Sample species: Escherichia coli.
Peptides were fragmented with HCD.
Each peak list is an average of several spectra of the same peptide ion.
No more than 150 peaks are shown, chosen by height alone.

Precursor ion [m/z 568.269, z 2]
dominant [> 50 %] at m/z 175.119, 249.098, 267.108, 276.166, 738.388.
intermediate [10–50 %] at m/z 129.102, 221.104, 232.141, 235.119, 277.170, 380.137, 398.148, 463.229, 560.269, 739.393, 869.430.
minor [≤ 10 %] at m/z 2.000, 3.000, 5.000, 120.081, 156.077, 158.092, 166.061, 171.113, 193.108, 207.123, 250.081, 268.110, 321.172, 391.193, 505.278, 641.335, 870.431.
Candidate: EHMPHIDTR (prob. 0.99)
Mods: none
Elemental formula: C47H74N16O15S
Theoretical neutral mass: 1134.5240 Da
Intensity explained: 79%
Organism: Escherichia coli
Stretches of unproven order: E1-H2, H5-I6
Interpreted peaks: y1-NH3 = 158.092 | y1 = 175.119 | int PH-CO = 207.123 | int PH = 235.119 | b2-H2O = 249.098 | b2 = 267.108 | b2 13C = 268.110 | y2 = 276.166 | y2 13C = 277.170 | y5^2+ = 321.172 | b3-H2O = 380.137 | y3 = 391.193 | b3 = 398.148 | int PHID = 463.229 | y5 = 641.335 | y6 = 738.388 | y6 13C = 739.393 | y7 = 869.430 | y7 13C = 870.431